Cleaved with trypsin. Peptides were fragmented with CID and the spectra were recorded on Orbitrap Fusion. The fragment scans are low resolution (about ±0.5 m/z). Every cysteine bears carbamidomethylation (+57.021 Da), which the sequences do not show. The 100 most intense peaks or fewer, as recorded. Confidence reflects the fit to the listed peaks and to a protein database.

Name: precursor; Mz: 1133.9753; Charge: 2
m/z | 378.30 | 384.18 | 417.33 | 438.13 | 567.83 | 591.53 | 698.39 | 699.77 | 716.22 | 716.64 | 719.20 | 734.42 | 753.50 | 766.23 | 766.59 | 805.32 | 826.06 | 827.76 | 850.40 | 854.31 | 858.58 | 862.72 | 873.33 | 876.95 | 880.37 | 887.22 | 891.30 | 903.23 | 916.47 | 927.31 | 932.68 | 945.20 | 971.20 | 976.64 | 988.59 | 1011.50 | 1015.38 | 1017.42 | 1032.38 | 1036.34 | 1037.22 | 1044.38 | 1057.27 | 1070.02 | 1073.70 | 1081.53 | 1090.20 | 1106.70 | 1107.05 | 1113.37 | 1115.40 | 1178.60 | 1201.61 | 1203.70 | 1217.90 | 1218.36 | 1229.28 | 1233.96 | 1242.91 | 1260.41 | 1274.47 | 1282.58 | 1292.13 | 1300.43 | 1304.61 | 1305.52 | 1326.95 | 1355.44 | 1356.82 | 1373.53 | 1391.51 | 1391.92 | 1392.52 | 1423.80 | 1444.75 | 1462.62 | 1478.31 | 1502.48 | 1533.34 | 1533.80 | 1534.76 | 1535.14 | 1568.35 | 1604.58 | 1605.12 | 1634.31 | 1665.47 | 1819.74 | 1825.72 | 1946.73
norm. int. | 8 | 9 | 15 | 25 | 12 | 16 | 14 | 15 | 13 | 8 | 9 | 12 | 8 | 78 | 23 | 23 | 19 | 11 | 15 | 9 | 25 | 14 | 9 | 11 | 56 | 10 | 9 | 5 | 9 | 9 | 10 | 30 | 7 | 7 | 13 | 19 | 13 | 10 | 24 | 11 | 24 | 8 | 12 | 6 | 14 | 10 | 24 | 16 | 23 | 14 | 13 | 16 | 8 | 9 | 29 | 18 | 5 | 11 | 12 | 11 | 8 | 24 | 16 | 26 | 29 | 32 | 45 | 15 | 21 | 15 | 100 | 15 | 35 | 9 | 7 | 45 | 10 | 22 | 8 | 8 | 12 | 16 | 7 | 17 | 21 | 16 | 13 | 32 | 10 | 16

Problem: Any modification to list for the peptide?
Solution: None.

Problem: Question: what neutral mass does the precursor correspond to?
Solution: The neutral mass is 2265.936 Da, from (m/z − 1.00728) × 2.

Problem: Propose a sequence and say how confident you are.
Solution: SEGSSSQAAASSSYSNPSSSSSSK
Assignment confidence: 0.99
Next best: none

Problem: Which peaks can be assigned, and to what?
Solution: b8-18 at 716.22, b8 at 734.42, y8 at 766.23, b9 at 805.32, y9 at 880.37, b11-18 or y20-18(2+) at 945.20, b12-18 at 1032.38, y11-17 at 1113.37, b14-18 at 1282.58, b14 at 1300.43, y13 at 1304.61, y14-18 at 1373.53, y14 at 1391.51, y15-18 at 1444.75, y15 at 1462.62, y16 at 1533.80, y17 at 1604.58, y19 at 1819.74, b21 at 1946.73

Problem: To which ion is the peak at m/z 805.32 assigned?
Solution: The peak at m/z 805.32 is assigned to b9, which represents the first 9 residues (SEGSSSQAA), charge 1+.